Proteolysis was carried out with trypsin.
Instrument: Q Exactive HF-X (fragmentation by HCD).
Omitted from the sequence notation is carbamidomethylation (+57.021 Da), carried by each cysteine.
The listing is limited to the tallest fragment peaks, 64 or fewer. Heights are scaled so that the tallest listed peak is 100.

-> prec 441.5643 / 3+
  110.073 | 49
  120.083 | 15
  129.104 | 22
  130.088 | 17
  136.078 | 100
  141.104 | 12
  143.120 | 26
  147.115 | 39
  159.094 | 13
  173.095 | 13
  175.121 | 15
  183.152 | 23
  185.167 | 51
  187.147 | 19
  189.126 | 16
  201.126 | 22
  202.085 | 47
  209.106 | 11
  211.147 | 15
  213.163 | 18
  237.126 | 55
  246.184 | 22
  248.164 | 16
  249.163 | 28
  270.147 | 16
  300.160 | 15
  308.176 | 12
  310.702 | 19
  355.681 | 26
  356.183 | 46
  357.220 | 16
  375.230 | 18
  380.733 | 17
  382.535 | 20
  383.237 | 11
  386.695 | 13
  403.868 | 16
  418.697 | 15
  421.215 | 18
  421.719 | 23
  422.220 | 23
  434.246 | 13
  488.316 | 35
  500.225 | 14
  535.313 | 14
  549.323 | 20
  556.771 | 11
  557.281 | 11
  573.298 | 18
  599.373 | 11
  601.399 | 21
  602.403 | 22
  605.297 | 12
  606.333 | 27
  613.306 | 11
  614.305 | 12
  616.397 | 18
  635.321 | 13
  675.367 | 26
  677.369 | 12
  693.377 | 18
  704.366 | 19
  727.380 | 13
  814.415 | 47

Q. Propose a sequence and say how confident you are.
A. {"LPLYHM[+15.9949]DVYR": 0.99}

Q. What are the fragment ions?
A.
- Y immonium, 136.078
- H immonium, 110.073
- a_2, 183.152
- y_9-CH4SO^2, 573.298
- y_9^3, 403.868
- y_1, 175.121
- y_6^2, 418.697
- b_2, 211.147
- y_7^2, 500.225
- y_6-CH4SO^2, 386.695
- y_5-CH4SO, 635.321
- y_9^2, 605.297
- y_8^2, 556.771
Probably mixed in: LLHGQVATAWTK, charge 3, m/z 442.26; its peaks: y_1 147.115, y_2 248.164, y_3 434.246, b_5 549.323, y_5 606.333, y_6 677.369